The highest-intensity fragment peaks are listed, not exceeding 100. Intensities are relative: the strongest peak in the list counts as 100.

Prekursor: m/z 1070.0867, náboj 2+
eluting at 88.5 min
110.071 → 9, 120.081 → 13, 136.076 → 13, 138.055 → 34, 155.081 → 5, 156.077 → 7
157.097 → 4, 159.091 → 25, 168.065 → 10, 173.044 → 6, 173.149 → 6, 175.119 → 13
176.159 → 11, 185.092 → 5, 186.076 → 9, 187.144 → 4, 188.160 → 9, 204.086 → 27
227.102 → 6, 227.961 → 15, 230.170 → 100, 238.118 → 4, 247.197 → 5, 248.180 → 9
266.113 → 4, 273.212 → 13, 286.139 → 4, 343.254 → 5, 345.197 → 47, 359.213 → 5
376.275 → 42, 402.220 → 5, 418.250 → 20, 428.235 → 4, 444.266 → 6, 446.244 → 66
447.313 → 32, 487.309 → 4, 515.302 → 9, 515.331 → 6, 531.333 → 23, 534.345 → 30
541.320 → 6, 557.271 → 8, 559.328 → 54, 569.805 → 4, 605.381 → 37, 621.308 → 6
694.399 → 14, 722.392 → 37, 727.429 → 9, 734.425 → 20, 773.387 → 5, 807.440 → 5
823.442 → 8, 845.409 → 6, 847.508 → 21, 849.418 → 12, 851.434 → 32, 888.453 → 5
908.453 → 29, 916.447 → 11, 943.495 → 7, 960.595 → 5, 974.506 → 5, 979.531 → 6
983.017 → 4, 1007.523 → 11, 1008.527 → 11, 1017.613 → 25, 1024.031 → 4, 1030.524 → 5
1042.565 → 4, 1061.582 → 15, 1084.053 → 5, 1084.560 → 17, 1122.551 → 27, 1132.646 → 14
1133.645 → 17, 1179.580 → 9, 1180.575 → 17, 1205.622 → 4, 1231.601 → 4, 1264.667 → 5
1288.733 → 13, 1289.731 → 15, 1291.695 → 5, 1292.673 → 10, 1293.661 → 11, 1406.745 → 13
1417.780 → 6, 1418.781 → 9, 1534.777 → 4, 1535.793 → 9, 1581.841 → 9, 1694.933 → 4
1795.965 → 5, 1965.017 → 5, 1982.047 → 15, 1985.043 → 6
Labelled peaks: 376.275 [y1 +K(+229.16)]; 447.313 [y2 +A]; 534.345 [y3 +S]; 605.381 [y4 +A]; 734.425 [y5 +E]; 847.508 [y6 +L]; 960.595 [y7 +L]; 1017.613 [y8 +G]; 1132.646 [y9 +N(+0.98)]; 1288.733 [y11 +GV]; 1417.780 [y12 +E]; 345.197 [b1 +(+229.16)-D]; 446.244 [b2 +T]; 559.328 [b3 +L]; 722.392 [b4 +Y]; 851.434 [b5 +E]; 908.453 [b6 +G]; 1007.523 [b7 +V]; 1122.551 [b8 +N(+0.98)]; 1179.580 [b9 +G]; 1534.777 [b12 +LLE]; 428.235 [b2-H2O]; 541.320 [b3-H2O]; 418.250 [a2]; 531.333 [a3]; 694.399 [a4]; 823.442 [a5]; 979.531 [a7]; 157.097 [internal GV]; 286.139 [internal EGV]; 136.076 [imm. Y]; 230.170 [cleaved tag]; 1008.527 [b7 isotope]; 1133.645 [y9 isotope]; 1289.731 [y11 isotope]; 1418.781 [y12 isotope]
Proposed peptides:
  (+229.16)-DTLYEGVN(+0.98)GLLEASAK(+229.16) (99%)
Monoisotopic mass: 2138.1513 Da
Explained intensity: 60%
Bonds covered: 15 of 15
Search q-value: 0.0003
Protein: Large ribosomal subunit protein uL1 (RpL10Ab, Q9VTP4)
Residues whose order the peaks leave open: none

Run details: The sample was obtained from Drosophila melanogaster. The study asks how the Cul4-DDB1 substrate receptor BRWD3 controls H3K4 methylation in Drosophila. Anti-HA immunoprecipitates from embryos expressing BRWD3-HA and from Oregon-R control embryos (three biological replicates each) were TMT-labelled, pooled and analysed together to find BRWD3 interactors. Conditions of this sample: material: embryos; time: 18-24 h after egg laying; extract: anti-HA immunoprecipitation; mixed conditions: BRWD3-HA IP and Oregon-R control IP, 3 replicates each. Peptides were produced with trypsin as the protease. Fragment spectra were generated by HCD and measured on Orbitrap Fusion.